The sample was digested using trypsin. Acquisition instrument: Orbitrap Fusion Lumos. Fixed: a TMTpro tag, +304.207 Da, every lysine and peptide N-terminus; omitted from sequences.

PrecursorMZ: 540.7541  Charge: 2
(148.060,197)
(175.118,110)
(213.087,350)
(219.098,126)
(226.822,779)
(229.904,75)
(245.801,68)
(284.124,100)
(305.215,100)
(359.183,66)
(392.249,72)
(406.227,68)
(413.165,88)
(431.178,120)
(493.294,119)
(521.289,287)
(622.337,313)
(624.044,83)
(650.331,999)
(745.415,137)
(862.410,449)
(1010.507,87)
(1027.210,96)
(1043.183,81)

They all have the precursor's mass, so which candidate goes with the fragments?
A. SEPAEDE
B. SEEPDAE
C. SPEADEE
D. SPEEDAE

B fits best.

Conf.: very high
What each peak is: 148.060 (y1 +E), 219.098 (y2 +A), 431.178 (y4 +PD), 392.249 (b1 +S), 521.289 (b2 +E), 650.331 (b3 +E), 862.410 (b5 +PD), 413.165 (y4-18), 493.294 (a2), 622.337 (a3), 213.087 (PD internal), 284.124 (PDA internal), 305.215 (cleaved tag)